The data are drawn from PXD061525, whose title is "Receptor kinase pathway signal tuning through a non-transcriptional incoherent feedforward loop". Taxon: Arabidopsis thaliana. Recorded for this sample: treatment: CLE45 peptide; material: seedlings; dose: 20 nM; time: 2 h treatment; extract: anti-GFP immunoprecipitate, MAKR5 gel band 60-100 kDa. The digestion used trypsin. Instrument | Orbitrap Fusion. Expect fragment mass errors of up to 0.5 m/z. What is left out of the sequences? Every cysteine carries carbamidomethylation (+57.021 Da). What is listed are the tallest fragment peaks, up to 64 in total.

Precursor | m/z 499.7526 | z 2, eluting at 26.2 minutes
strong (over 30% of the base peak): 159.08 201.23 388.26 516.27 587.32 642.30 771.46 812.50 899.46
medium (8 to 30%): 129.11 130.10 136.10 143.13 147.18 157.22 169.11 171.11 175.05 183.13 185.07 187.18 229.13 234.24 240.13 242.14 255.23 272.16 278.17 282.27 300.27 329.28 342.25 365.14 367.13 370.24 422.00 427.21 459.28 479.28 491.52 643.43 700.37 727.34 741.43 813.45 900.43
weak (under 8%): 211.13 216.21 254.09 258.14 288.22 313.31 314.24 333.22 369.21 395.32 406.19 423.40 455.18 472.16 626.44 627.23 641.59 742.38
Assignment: VSAVYGGMSK
How sure: near certain, 99%
Bonds covered: 8 of 9
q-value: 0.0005
Measured neutral mass: 997.491 Da
What each peak is:
129.11 y1-H2O
136.10 imm Y
147.18 y1
159.08 a2
169.11 b2-H2O
187.18 b2
216.21 y2-H2O
234.24 y2
240.13 b3-H2O or y5 2+
258.14 b3
329.28 a4
365.14 y3
479.28 y5
642.30 y6
643.43 y6 M+1
741.43 y7
742.38 y7 M+1
812.50 y8
813.45 y8 M+1
899.46 y9
900.43 y9 M+1